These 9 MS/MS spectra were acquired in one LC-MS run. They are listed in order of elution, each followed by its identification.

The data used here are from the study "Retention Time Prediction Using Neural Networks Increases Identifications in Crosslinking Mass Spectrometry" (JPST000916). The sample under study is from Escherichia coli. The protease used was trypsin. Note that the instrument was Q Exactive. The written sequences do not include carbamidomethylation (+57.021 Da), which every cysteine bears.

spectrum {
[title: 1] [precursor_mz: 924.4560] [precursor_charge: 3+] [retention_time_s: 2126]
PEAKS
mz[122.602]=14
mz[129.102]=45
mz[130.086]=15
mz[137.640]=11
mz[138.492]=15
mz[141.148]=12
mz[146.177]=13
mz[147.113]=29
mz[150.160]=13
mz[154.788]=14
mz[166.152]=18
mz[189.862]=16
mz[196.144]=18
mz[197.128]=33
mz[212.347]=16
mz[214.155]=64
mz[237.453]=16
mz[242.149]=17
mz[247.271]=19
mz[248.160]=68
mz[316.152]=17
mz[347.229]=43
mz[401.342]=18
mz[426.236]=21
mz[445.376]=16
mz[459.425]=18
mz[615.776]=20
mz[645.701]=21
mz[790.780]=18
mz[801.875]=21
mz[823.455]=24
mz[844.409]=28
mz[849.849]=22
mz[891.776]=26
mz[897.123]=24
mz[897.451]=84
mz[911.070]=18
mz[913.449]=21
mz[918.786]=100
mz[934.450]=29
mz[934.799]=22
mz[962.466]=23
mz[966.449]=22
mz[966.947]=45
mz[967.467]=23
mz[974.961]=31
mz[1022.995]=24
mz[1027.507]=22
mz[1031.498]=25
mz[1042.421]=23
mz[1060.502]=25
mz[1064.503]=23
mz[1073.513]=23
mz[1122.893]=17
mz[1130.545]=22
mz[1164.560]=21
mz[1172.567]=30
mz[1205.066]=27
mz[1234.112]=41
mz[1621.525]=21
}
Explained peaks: y1 at 147.11, y2 at 248.16, y3 at 347.23, y7 at 823.46, y16²⁺ at 962.47, y19²⁺ at 1164.56, b2 at 242.15, b16²⁺ at 974.96, b17²⁺ at 1031.50, y1-H2O at 129.10, y1-NH3 at 130.09, b4-H2O at 426.24, b16-NH3²⁺ at 966.45, b18-NH3²⁺ at 1073.51, a2 at 214.16, precursor-NH3³⁺ at 918.79, int. DVT at 316.15, b16-NH3²⁺ isotope at 966.95
Peptide: QLTTM(ox)KEEHYRADTLDITFDVTK [90%]
Modified residues: oxidation on M5

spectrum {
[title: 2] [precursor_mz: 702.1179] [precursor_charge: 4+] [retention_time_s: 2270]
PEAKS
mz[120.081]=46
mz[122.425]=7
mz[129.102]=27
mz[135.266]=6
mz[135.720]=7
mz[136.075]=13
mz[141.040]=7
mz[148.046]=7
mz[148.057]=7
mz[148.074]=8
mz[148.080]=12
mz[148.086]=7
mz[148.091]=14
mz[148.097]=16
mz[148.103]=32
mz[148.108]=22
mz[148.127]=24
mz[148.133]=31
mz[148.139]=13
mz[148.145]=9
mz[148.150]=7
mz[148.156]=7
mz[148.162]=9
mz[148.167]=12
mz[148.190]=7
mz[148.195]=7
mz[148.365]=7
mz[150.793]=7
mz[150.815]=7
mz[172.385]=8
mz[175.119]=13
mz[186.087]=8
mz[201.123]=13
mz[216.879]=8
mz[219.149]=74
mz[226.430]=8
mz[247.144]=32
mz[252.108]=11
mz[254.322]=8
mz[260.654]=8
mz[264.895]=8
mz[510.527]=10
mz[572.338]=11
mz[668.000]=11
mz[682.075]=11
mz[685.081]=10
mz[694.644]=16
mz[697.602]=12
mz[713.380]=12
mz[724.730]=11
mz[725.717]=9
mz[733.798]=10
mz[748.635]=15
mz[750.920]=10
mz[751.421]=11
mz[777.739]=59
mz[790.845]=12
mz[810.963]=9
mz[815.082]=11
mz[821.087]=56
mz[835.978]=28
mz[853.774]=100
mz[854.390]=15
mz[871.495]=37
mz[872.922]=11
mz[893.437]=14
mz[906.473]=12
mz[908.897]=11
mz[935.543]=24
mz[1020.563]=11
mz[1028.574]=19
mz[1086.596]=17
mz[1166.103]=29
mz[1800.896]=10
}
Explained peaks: y1 at 175.12, y12²⁺ at 750.92, y14²⁺ at 835.98, y15²⁺ at 871.50, y16²⁺ at 935.54, y18²⁺ at 1028.57, y20²⁺ at 1166.10, y20³⁺ at 777.74, y22³⁺ at 853.77, b2 at 247.14, a2 at 219.15, F immonium at 120.08, y12²⁺ isotope at 751.42
Peptide: FVVECDGEKAGLVELVEINHVHRR [90%]
Modified residues: only the fixed ones

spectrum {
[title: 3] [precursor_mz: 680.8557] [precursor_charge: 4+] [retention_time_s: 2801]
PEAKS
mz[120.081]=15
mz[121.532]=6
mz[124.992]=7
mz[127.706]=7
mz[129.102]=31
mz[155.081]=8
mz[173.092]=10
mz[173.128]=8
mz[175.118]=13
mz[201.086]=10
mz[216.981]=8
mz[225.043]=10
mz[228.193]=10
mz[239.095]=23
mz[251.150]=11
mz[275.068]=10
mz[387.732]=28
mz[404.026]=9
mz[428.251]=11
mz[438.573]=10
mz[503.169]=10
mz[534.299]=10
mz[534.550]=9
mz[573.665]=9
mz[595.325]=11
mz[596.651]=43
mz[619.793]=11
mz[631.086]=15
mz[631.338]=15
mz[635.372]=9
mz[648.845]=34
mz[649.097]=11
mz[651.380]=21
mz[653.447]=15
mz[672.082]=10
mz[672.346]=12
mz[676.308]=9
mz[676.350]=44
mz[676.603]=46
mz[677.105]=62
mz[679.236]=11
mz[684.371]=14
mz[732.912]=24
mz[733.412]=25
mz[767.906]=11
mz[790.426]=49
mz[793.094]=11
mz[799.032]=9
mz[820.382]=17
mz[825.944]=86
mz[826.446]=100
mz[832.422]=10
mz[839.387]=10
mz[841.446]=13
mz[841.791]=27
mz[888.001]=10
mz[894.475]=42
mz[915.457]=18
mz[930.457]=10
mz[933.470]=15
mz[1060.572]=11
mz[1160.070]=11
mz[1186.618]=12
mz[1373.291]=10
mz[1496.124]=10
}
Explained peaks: y1 at 175.12, y7²⁺ at 387.73, y12²⁺ at 651.38, y13²⁺ at 732.91, y14²⁺ at 790.43, y15²⁺ at 825.94, y16²⁺ at 894.48, y16³⁺ at 596.65, b2 at 201.09, b8 at 820.38, b9 at 933.47, b9-H2O at 915.46, b12-H2O²⁺ at 619.79, a2 at 173.09, precursor-H2O⁴⁺ at 676.35, precursor-NH3⁴⁺ at 676.60, int. IH at 251.15, F immonium at 120.08, y13²⁺ isotope at 733.41, y15²⁺ isotope at 826.45
Peptide: EAGSKEAFIHADYTLVVDTALTGRR [90%]
Modified residues: none

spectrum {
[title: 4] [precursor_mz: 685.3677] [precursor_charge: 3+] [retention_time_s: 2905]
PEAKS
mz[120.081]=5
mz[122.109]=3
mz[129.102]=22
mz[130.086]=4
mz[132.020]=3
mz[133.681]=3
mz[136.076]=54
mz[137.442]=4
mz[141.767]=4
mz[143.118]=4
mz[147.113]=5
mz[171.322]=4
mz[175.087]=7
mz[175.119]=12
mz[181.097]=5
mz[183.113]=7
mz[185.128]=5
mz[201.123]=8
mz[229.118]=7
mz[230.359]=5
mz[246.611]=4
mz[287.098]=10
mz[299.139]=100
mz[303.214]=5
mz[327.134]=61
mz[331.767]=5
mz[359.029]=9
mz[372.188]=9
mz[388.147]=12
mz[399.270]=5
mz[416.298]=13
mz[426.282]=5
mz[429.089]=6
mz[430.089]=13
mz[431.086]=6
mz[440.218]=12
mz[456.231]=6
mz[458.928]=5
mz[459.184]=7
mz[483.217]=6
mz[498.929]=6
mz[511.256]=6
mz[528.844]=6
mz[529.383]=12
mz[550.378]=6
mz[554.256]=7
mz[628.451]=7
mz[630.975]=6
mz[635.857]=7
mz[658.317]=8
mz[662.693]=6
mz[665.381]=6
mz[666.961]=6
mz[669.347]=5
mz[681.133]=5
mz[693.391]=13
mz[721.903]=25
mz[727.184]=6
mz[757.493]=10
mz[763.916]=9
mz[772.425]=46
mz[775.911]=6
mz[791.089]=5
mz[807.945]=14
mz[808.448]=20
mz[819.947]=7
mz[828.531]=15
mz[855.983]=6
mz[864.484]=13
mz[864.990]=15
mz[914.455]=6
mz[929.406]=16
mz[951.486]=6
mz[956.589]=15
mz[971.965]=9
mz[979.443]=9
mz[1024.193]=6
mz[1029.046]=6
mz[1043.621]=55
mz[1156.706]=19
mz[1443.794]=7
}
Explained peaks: y1 at 175.12, y2 at 303.21, y3 at 416.30, y4 at 529.38, y5 at 628.45, y6 at 757.49, y7 at 828.53, y8 at 956.59, y9 at 1043.62, y10 at 1156.71, y13²⁺ at 693.39, y14²⁺ at 721.90, y15²⁺ at 772.43, y16²⁺ at 807.95, y17²⁺ at 864.48, b2 at 327.13, b3 at 440.22, b4 at 511.26, y3-NH3 at 399.27, y15-NH3²⁺ at 763.92, a2 at 299.14, int. IS-H2O at 183.11, int. LA at 185.13, int. IS at 201.12, int. DI at 229.12, int. GGGD at 287.10, Y immonium at 136.08, y16²⁺ isotope at 808.45, y17²⁺ isotope at 864.99
Peptide: YYLATGGGDISQAEVLLKR [99%]
Modified residues: none

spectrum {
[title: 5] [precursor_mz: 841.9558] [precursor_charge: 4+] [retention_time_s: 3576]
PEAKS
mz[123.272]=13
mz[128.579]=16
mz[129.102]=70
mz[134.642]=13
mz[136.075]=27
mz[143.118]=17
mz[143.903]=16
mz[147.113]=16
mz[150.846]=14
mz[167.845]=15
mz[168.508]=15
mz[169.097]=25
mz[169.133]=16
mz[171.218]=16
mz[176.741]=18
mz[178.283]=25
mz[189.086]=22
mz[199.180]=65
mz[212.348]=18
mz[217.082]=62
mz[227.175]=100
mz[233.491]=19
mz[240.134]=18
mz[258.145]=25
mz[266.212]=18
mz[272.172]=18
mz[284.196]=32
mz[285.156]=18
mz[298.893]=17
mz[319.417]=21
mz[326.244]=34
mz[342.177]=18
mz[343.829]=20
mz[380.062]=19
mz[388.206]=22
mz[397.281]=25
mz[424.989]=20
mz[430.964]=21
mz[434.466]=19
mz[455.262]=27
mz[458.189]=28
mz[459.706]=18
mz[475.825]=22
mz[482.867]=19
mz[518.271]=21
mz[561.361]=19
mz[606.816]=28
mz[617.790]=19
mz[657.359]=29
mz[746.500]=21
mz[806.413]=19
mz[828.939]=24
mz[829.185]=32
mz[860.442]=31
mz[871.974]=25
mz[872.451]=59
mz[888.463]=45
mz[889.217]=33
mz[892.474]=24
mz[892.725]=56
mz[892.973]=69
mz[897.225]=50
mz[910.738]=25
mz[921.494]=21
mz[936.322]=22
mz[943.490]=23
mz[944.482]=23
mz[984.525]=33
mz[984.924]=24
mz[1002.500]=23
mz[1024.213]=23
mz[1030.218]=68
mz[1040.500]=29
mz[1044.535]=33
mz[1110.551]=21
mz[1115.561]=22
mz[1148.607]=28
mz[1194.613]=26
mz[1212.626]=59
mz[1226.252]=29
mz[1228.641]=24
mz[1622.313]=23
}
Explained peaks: y1 at 147.11, y5 at 657.36, y7 at 872.45, y8 at 943.49, y9 at 1044.54, y11 at 1212.63, y11²⁺ at 606.82, b2 at 227.18, b3 at 326.24, b4 at 397.28, y1-H2O at 129.10, y11-H2O at 1194.61, a2 at 199.18, int. ISG-H2O at 240.13, int. ISG at 258.15, int. LVA at 284.20, int. GNI at 285.16, int. AVGN at 342.18, int. VDDQ at 458.19, Y immonium at 136.08
Peptide: ILVAVGNISGIASVDDQVKTATPATASQFYTVK [90%]
Modified residues: none

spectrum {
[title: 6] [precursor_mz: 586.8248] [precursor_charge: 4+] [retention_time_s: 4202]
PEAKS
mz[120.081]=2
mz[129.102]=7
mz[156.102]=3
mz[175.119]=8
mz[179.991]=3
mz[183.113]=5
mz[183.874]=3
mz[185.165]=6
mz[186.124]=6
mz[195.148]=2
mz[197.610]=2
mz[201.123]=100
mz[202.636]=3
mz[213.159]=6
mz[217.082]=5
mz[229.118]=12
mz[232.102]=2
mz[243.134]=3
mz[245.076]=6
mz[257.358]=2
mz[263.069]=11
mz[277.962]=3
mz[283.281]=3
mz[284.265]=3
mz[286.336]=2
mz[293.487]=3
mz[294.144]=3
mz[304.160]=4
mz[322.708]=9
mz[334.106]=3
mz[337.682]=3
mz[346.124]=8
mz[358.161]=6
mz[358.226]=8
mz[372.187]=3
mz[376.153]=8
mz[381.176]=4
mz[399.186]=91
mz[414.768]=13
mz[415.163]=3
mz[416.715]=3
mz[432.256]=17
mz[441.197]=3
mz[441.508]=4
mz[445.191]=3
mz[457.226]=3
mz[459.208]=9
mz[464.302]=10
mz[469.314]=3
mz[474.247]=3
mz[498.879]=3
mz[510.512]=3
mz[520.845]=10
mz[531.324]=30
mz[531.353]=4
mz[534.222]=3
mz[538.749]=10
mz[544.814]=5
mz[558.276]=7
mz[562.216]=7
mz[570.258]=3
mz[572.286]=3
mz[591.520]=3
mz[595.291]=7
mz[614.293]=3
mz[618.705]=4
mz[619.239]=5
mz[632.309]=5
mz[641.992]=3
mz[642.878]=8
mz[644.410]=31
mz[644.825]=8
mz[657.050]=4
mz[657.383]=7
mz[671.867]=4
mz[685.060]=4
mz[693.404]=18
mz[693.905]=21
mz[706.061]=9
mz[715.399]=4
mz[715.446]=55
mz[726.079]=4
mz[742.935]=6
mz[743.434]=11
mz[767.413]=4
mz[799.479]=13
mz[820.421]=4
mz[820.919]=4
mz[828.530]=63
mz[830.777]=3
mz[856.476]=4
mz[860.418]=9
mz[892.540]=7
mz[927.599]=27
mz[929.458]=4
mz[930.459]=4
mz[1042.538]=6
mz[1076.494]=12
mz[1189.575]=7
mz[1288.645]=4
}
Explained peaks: y1 at 175.12, y2 at 304.16, y3 at 432.26, y4 at 531.32, y5 at 644.41, y5²⁺ at 322.71, y6 at 715.45, y6²⁺ at 358.23, y7 at 828.53, y7²⁺ at 414.77, y8 at 927.60, y8²⁺ at 464.30, y9²⁺ at 520.85, y11²⁺ at 642.88, y12²⁺ at 693.40, y13²⁺ at 742.94, y14²⁺ at 799.48, y17³⁺ at 618.71, y18³⁺ at 657.05, y19³⁺ at 706.06, b2 at 229.12, b3 at 376.15, b5 at 562.22, b6 at 619.24, b8 at 860.42, a2 at 201.12, a5 at 534.22, int. LV-CO at 185.17, int. GK at 186.12, int. LV at 213.16, int. TD at 217.08, int. EL at 243.13, int. DE at 245.08, int. M(ox)D at 263.07, int. M(ox)DA at 334.11, int. TDE at 346.12, int. DEL at 358.16, int. DAGK at 372.19, int. VTDE at 445.19, int. DELV at 457.23, int. TDEL at 459.21, y18³⁺ isotope at 657.38, y12²⁺ isotope at 693.91
Peptide: DIM(ox)DAGKLVTDELVIALVKER [99%]
Modified residues: oxidation on M3

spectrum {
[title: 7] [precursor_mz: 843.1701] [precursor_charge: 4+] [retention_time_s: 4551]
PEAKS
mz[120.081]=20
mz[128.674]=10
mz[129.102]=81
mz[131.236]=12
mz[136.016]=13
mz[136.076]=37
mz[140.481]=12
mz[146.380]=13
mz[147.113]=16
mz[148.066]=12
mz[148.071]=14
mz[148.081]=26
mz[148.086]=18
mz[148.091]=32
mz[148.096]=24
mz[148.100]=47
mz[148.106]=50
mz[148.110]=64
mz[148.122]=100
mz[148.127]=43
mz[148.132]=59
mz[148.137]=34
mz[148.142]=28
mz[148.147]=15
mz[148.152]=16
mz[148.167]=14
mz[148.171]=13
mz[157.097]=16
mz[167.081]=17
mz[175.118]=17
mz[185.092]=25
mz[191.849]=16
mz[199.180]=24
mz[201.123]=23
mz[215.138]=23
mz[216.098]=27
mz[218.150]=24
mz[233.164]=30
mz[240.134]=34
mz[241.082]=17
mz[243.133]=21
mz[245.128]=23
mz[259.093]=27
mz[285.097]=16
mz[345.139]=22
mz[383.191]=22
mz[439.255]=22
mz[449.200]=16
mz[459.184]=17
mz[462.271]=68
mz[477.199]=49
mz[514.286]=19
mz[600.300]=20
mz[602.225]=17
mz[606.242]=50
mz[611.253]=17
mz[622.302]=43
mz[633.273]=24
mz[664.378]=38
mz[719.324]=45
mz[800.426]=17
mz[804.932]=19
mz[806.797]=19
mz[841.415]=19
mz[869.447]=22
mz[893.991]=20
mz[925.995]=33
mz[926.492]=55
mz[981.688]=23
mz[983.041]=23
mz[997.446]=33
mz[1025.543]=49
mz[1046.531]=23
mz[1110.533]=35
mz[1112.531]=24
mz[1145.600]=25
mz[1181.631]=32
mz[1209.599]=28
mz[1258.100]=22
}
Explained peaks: y1 at 147.11, y2 at 218.15, y4 at 462.27, y5 at 622.30, y8 at 997.45, y9 at 1110.53, y10 at 1209.60, y14²⁺ at 804.93, y15²⁺ at 869.45, y16²⁺ at 926.00, b3 at 240.13, y1-H2O at 129.10, y2-NH3 at 201.12, y9-CH4SO at 1046.53, y16-CH4SO²⁺ at 893.99, y20-H2O²⁺ at 1145.60, int. SQE at 345.14, int. NSQE at 459.18, int. PSYE at 477.20, int. PSYEE at 606.24, int. PSYEEL at 719.32, F immonium at 120.08, Y immonium at 136.08, y16²⁺ isotope at 926.49
Peptide: AAPSYEELSNSQELLETGIKVIDLM(ox)CPFAK [90%]
Modified residues: oxidation on M25

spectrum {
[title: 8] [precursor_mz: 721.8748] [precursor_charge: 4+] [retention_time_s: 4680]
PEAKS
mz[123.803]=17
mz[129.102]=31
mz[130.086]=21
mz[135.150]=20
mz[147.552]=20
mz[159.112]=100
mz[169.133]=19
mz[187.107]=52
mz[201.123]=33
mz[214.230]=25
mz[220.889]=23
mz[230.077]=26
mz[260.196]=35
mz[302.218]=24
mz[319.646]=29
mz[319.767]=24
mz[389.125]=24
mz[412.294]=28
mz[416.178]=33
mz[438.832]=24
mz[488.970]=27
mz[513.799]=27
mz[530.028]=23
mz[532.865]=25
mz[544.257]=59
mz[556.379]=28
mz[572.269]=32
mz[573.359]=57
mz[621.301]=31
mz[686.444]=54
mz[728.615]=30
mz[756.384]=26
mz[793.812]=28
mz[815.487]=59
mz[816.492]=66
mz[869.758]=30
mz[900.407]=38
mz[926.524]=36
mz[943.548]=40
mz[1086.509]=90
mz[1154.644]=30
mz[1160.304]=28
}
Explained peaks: y2 at 260.20, y5 at 573.36, y6 at 686.44, y7 at 815.49, y8 at 943.55, b2 at 187.11, b4 at 416.18, b10 at 1086.51, y1-H2O at 129.10, y1-NH3 at 130.09, y8-NH3 at 926.52, y11-H2O at 1154.64, a2 at 159.11, int. ND at 230.08
Peptide: SVNDVKADEQILDIGDASAQELAEILK [90%]
Modified residues: none

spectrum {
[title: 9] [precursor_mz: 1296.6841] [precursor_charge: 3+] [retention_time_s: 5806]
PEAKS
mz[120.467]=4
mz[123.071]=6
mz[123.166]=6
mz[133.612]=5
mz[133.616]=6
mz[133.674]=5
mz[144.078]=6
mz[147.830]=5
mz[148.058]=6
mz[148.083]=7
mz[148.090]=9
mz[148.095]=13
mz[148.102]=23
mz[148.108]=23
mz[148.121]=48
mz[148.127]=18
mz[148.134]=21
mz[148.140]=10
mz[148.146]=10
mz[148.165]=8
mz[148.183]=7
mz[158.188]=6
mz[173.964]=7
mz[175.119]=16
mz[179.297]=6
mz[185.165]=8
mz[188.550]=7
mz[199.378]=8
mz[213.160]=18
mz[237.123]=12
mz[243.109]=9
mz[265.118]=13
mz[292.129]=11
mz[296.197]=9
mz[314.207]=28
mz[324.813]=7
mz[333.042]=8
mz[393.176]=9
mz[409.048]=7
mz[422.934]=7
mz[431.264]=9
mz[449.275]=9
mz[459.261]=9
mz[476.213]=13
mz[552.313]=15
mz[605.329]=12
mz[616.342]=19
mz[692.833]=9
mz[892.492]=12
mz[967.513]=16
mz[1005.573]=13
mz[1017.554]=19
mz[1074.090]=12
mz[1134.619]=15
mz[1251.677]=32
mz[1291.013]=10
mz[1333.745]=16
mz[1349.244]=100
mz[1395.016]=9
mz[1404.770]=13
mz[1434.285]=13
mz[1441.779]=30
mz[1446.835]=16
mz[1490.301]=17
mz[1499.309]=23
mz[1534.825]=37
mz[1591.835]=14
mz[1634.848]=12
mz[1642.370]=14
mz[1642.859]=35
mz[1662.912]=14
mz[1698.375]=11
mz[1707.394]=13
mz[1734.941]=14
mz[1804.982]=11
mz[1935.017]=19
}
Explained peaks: y1 at 175.12, y6 at 616.34, y8 at 892.49, y9 at 1005.57, y10 at 1134.62, y12 at 1333.75, y13 at 1446.84, y15 at 1662.91, y17 at 1804.98, y18²⁺ at 967.51, y25²⁺ at 1349.24, y27²⁺ at 1441.78, y30²⁺ at 1591.84, y31²⁺ at 1642.37, b2 at 213.16, b3 at 314.21, b5 at 605.33, y26-NH3²⁺ at 1404.77, y28-NH3²⁺ at 1490.30, b3-H2O at 296.20, b4-H2O at 459.26, a2 at 185.17, precursor-NH3³⁺ at 1291.01, int. ANG at 243.11, int. TYQ at 393.18, int. PVNQI at 552.31, y31²⁺ isotope at 1642.86
Peptide: LVTYQTDANGQPVNQILVEAATDIAKELYLGAVVDR [90%]
Modified residues: none